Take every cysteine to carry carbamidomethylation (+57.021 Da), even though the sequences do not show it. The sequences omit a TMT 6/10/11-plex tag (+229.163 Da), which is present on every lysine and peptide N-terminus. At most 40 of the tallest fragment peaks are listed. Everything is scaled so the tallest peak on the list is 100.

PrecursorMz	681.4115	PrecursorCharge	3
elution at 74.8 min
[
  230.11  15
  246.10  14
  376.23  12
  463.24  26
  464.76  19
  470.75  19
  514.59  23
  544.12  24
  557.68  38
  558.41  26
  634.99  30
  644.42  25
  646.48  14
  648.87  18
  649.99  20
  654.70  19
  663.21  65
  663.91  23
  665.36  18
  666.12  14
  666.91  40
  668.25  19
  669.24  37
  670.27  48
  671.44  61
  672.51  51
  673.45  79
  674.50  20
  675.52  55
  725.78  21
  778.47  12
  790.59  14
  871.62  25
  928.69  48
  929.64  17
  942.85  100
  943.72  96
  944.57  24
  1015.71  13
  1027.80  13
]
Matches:
1. AGGKPASSPGTPLSK (prob. 99%)
PTMs: only the fixed ones
Mass error: -0.7 ppm
Bonds covered: 8 of 14
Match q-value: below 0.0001
Source protein: Ubiquitin carboxyl-terminal hydrolase 26 (USP26, Q9BXU7)
Residues: 672-686
Observed mass: 2041.213 Da
Residues whose order the peaks leave open: G2-A6, P9-G10, P12-L13
Marked peaks:
[
  230.11  15 <unknown>
  246.10  14 <unknown>
  376.23  12 <y_1+>
  463.24  26 <y_2+>
  464.76  19 <y_7++>
  470.75  19 <b_6++>
  514.59  23 <b_7++>
  544.12  24 <unknown>
  557.68  38 <b_8++>
  558.41  26 <unknown>
  634.99  30 <b_10++>
  644.42  25 <unknown>
  646.48  14 <unknown>
  648.87  18 <unknown>
  649.99  20 <unknown>
  654.70  19 <unknown>
  663.21  65 <unknown>
  663.91  23 <unknown>
  665.36  18 <unknown>
  666.12  14 <unknown>
  666.91  40 <unknown>
  668.25  19 <unknown>
  669.24  37 <unknown>
  670.27  48 <unknown>
  671.44  61 <unknown>
  672.51  51 <unknown>
  673.45  79 <y_4+>
  674.50  20 <y_4+ iso1>
  675.52  55 <precursor-H2O+++>
  725.78  21 <unknown>
  778.47  12 <unknown>
  790.59  14 <b_13++>
  871.62  25 <y_14++>
  928.69  48 <y_7+>
  929.64  17 <y_7+ iso1>
  942.85  100 <unknown>
  943.72  96 <unknown>
  944.57  24 <unknown>
  1015.71  13 <y_8+>
  1027.80  13 <b_7+>
]

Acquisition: Sample: Homo sapiens. enzyme=trypsin. Fragmentation was carried out by CID, with Orbitrap Fusion as the instrument. The fragment scans are low resolution (about ±0.5 m/z).